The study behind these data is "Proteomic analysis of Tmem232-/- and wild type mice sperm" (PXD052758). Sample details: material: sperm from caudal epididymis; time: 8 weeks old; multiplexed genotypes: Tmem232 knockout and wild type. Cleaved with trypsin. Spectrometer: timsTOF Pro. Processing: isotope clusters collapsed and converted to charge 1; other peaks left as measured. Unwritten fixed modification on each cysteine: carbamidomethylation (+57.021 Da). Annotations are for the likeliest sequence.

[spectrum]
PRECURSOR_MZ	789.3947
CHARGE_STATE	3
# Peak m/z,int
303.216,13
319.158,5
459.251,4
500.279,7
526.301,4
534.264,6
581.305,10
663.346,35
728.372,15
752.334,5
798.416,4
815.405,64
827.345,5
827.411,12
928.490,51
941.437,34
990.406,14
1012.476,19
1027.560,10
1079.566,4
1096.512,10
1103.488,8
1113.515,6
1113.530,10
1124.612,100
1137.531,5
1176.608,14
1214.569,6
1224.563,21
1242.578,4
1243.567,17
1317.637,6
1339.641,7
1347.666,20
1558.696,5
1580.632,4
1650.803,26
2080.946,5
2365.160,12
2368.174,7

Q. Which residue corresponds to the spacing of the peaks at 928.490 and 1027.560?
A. Measured gap 99.070 versus residue mass 99.068: a match to valine (V).

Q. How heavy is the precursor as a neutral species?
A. 2365.162 Da [(m/z − 1.00728) × 3].

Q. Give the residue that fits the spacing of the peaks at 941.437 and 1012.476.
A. Observed 71.039, residue mass 71.037, matched to alanine (A).

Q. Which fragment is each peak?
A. 303.216 -> y2 +KR | 581.305 -> y4 +YD | 728.372 -> y5 +F | 815.405 -> y6 +S | 928.490 -> y7 +I | 1027.560 -> y8 +V | 1124.612 -> y9 +P | 500.279 -> b4 | 663.346 -> b5 +Y | 941.437 -> b7 +YN(deam) | 1012.476 -> b8 +A | 1113.515 -> b9 +T | 1242.578 -> b10 +E | 1224.563 -> b10-H2O | 1214.569 -> a10

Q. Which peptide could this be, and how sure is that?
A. RLETYYN(deam)ATEPVISFYDKR 98%

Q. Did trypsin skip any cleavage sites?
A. 2 missed: after R1 and K18.

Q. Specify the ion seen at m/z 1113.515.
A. m/z 1113.515 corresponds to b9, i.e. the first 9 residues (RLETYYNAT), charge 1+.